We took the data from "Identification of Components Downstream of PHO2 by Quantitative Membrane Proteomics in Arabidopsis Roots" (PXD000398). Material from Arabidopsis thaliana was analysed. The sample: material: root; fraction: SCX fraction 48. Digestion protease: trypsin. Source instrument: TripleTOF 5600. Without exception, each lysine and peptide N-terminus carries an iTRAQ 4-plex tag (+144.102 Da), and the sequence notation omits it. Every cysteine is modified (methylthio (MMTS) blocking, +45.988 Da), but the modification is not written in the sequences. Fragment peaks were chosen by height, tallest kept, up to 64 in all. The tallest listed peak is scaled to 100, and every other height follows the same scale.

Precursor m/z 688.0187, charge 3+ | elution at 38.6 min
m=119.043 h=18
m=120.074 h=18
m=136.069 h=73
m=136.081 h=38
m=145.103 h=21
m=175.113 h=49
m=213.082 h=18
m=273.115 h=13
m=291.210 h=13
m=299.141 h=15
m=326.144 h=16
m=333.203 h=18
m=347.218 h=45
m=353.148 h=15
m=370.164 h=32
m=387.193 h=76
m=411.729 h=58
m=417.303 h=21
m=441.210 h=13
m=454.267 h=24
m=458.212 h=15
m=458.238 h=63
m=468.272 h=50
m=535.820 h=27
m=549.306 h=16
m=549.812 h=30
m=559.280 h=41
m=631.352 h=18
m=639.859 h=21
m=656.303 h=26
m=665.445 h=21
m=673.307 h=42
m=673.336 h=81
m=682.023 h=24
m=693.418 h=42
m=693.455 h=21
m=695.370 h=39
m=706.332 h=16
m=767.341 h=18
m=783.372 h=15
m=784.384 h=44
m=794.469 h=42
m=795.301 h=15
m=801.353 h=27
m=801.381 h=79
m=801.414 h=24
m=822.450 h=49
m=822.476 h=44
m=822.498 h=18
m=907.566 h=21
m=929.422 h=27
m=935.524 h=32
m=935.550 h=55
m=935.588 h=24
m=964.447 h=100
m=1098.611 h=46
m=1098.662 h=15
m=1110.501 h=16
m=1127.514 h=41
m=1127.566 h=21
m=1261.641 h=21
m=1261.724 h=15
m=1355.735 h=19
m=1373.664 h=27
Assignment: KFEELYYQNTAPDR
Conf.: 0.99
Molecular formula: C88[13C]6H140N22[15N]2O28 | Theoretical neutral mass: 2061.0411 Da | Precursor mass error: -3.3 ppm | Bond coverage: 10 of 13 | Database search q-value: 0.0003 | Neutral mass: 2061.034 Da | Residues the ladder does not order: F2-E3, P12-R14
Fragment ions:
m=119.043 h=18 <n/a>
m=120.074 h=18 <n/a>
m=136.069 h=73 <n/a>
m=136.081 h=38 <n/a>
m=145.103 h=21 <n/a>
m=175.113 h=49 <n/a>
m=213.082 h=18 <n/a>
m=273.115 h=13 <y2-NH3>
m=291.210 h=13 <n/a>
m=299.141 h=15 <n/a>
m=326.144 h=16 <n/a>
m=333.203 h=18 <n/a>
m=347.218 h=45 <b3++>
m=353.148 h=15 <n/a>
m=370.164 h=32 <n/a>
m=387.193 h=76 <y3>
m=411.729 h=58 <b4++>
m=417.303 h=21 <b1>
m=441.210 h=13 <y4-NH3>
m=454.267 h=24 <n/a>
m=458.212 h=15 <n/a>
m=458.238 h=63 <y4>
m=468.272 h=50 <b5++>
m=535.820 h=27 <n/a>
m=549.306 h=16 <n/a>
m=549.812 h=30 <b6++>
m=559.280 h=41 <y5>
m=631.352 h=18 <n/a>
m=639.859 h=21 <n/a>
m=656.303 h=26 <y6-NH3>
m=665.445 h=21 <n/a>
m=673.307 h=42 <n/a>
m=673.336 h=81 <y6>
m=682.023 h=24 <parent-H2O+++>
m=693.418 h=42 <b3>
m=693.455 h=21 <n/a>
m=695.370 h=39 <b8++>
m=706.332 h=16 <n/a>
m=767.341 h=18 <n/a>
m=783.372 h=15 <y7-H2O>
m=784.384 h=44 <n/a>
m=794.469 h=42 <a4>
m=795.301 h=15 <n/a>
m=801.353 h=27 <n/a>
m=801.381 h=79 <y7>
m=801.414 h=24 <n/a>
m=822.450 h=49 <b4>
m=822.476 h=44 <n/a>
m=822.498 h=18 <n/a>
m=907.566 h=21 <n/a>
m=929.422 h=27 <n/a>
m=935.524 h=32 <n/a>
m=935.550 h=55 <b5>
m=935.588 h=24 <n/a>
m=964.447 h=100 <y8>
m=1098.611 h=46 <b6>
m=1098.662 h=15 <n/a>
m=1110.501 h=16 <y9-NH3>
m=1127.514 h=41 <y9>
m=1127.566 h=21 <n/a>
m=1261.641 h=21 <n/a>
m=1261.724 h=15 <n/a>
m=1355.735 h=19 <n/a>
m=1373.664 h=27 <n/a>